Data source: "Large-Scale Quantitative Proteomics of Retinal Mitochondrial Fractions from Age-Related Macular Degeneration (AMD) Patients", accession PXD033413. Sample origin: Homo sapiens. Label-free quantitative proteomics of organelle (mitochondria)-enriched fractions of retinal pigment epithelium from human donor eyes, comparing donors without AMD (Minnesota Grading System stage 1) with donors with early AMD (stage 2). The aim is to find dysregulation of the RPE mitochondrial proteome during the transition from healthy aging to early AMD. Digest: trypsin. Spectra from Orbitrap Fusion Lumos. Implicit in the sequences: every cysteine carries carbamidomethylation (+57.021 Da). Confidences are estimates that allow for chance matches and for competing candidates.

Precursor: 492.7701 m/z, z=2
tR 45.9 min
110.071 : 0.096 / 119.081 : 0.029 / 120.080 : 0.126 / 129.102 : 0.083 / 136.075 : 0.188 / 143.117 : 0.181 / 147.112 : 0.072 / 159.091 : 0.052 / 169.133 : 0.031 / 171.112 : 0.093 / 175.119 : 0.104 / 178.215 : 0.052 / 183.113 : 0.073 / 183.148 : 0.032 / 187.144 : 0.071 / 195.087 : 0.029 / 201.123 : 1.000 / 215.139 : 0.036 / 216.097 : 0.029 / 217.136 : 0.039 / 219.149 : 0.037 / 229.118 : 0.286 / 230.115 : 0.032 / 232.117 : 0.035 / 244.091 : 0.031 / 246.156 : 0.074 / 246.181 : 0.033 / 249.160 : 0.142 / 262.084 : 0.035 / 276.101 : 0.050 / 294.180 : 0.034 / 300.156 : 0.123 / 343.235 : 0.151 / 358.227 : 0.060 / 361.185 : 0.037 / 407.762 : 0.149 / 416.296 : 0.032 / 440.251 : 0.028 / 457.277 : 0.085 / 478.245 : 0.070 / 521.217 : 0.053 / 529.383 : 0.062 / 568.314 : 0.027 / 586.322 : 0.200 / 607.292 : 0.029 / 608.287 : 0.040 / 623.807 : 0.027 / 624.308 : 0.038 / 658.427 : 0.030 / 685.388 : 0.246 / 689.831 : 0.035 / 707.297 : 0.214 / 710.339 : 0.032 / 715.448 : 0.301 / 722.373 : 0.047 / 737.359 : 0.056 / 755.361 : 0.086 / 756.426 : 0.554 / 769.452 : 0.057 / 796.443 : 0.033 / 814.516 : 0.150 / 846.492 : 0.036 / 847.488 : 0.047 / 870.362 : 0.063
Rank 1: DLAVENPVK
Chance of being right: 99%
Chemical formula: C43H73N11O15
Calculated mass: 983.5288 Da
Precursor mass error: -3.2 ppm
Share of listed intensity explained: 45%
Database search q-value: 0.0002
Species: Homo sapiens
Residues the ladder does not order: D1-L2
Fragment ions:
110.071 : 0.096 [unknown] / 119.081 : 0.029 [unknown] / 120.080 : 0.126 [unknown] / 129.102 : 0.083 [y1-H2O] / 136.075 : 0.188 [unknown] / 143.117 : 0.181 [unknown] / 147.112 : 0.072 [y1] / 159.091 : 0.052 [unknown] / 169.133 : 0.031 [unknown] / 171.112 : 0.093 [unknown] / 175.119 : 0.104 [unknown] / 178.215 : 0.052 [unknown] / 183.113 : 0.073 [unknown] / 183.148 : 0.032 [unknown] / 187.144 : 0.071 [unknown] / 195.087 : 0.029 [unknown] / 201.123 : 1.000 [a2] / 215.139 : 0.036 [unknown] / 216.097 : 0.029 [unknown] / 217.136 : 0.039 [unknown] / 219.149 : 0.037 [unknown] / 229.118 : 0.286 [b2] / 230.115 : 0.032 [unknown] / 232.117 : 0.035 [unknown] / 244.091 : 0.031 [unknown] / 246.156 : 0.074 [unknown] / 246.181 : 0.033 [y2] / 249.160 : 0.142 [unknown] / 262.084 : 0.035 [unknown] / 276.101 : 0.050 [unknown] / 294.180 : 0.034 [unknown] / 300.156 : 0.123 [b3] / 343.235 : 0.151 [y3] / 358.227 : 0.060 [unknown] / 361.185 : 0.037 [unknown] / 407.762 : 0.149 [unknown] / 416.296 : 0.032 [unknown] / 440.251 : 0.028 [y4-NH3] / 457.277 : 0.085 [y4] / 478.245 : 0.070 [unknown] / 521.217 : 0.053 [unknown] / 529.383 : 0.062 [unknown] / 568.314 : 0.027 [y5-H2O] / 586.322 : 0.200 [y5] / 607.292 : 0.029 [unknown] / 608.287 : 0.040 [unknown] / 623.807 : 0.027 [unknown] / 624.308 : 0.038 [unknown] / 658.427 : 0.030 [unknown] / 685.388 : 0.246 [y6] / 689.831 : 0.035 [unknown] / 707.297 : 0.214 [unknown] / 710.339 : 0.032 [unknown] / 715.448 : 0.301 [unknown] / 722.373 : 0.047 [unknown] / 737.359 : 0.056 [unknown] / 755.361 : 0.086 [unknown] / 756.426 : 0.554 [y7] / 769.452 : 0.057 [unknown] / 796.443 : 0.033 [unknown] / 814.516 : 0.150 [unknown] / 846.492 : 0.036 [unknown] / 847.488 : 0.047 [unknown] / 870.362 : 0.063 [unknown]
Further peaks fit a co-eluting peptide: GLVGEIIKR (2+, m/z 492.81): 171.112 = b2 | 175.119 = y1 | 416.296 = y3 | 529.383 = y4 | 658.427 = y5 | 715.448 = y6 | 814.516 = y7